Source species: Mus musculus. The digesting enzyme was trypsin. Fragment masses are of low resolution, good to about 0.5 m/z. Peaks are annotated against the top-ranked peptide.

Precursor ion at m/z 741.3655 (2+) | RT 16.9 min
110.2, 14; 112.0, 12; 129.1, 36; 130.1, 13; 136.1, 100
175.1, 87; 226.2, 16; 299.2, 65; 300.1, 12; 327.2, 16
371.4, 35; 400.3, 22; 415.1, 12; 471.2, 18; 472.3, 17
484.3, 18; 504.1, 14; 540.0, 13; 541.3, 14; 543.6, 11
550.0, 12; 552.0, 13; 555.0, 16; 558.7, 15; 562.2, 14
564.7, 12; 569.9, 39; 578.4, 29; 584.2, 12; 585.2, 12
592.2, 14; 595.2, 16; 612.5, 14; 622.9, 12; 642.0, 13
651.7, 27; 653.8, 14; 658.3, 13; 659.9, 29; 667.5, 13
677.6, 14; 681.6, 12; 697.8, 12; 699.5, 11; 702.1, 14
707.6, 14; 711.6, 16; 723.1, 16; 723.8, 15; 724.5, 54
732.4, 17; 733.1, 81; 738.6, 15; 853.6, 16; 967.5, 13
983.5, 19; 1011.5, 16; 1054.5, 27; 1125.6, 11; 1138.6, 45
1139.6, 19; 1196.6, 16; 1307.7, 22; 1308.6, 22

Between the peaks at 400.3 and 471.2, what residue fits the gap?
The difference is 70.9, which corresponds to alanine (A), residue mass 71.0.

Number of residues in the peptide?
Length: 14 residues.

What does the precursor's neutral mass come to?
M = (m/z − 1.00728) × 2 = 1480.716 Da.

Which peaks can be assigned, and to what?
175.1 (y1), 299.2 (a2), 1138.6 (y12-NH3), 371.4 (y7^2), 659.9 (y13^2), 578.4 (y12^2), 1054.5 (a11), 1307.7 (b13), 400.3 (y3), 1308.6 (b13 M+1), 1139.6 (y12-NH3 M+1), 471.2 (y4), 732.4 (p-H2O^2), 1011.5 (b10), 327.2 (b2), 595.2 (b6-NH3), 967.5 (y9-NH3), 667.5 (y6-NH3), 550.0 (y11^2), 584.2 (a6)

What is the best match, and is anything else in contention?
YYGGGNEGGRAPKR (confidence 0.99)

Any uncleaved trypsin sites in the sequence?
2, on the C-terminal side of R10 and K13.

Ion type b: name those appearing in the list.
b2, b10 and b13.

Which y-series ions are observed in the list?
y1, y3, y4, y7, y11, y12 and y13.